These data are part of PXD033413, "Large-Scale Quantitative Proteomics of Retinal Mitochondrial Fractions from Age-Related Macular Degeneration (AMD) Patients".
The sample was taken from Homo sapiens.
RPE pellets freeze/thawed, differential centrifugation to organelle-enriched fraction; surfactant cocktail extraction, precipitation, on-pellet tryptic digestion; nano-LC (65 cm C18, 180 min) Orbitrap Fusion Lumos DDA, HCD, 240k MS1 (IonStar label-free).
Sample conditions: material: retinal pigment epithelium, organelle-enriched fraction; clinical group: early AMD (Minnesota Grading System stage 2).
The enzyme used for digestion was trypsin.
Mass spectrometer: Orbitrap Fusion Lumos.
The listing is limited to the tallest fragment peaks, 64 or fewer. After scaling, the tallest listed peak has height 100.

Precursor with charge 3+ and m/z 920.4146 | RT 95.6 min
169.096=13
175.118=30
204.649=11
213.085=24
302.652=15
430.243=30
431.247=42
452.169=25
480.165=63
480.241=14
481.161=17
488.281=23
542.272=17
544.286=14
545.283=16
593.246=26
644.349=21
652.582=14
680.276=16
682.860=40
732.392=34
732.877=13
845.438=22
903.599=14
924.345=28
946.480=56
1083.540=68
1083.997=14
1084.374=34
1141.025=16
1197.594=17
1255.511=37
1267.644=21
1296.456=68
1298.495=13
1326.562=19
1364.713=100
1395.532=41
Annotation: 175.118 -> y1 +R, 488.281 -> y4 +EAI, 845.438 -> y7 +ELD, 946.480 -> y8 +T, 1083.540 -> y9 +H, 542.272 -> y9(2+), 1364.713 -> y12 +PAL, 682.860 -> y12(2+), 732.392 -> y13(2+) +V, 1083.997 -> y19(2+), 480.165 -> b4, 593.246 -> b5 +L, 680.276 -> b6 +S, 924.345 -> b8 +ED, 1084.374 -> b9 +C[Carbamidomethyl], 1296.456 -> b11 +PD, 1395.532 -> b12 +V, 452.169 -> a4, 169.096 -> internal PA, 213.085 -> internal PD, 480.241 -> internal PDVPA
Assignment: C[Carbamidomethyl]Q[Ammonia-loss]AHLSEDC[Carbamidomethyl]PDVPALHTELDEAIR
Probability: 70%
Other contenders: another sequence or form, probability 30%
Observed mass: 2758.222 Da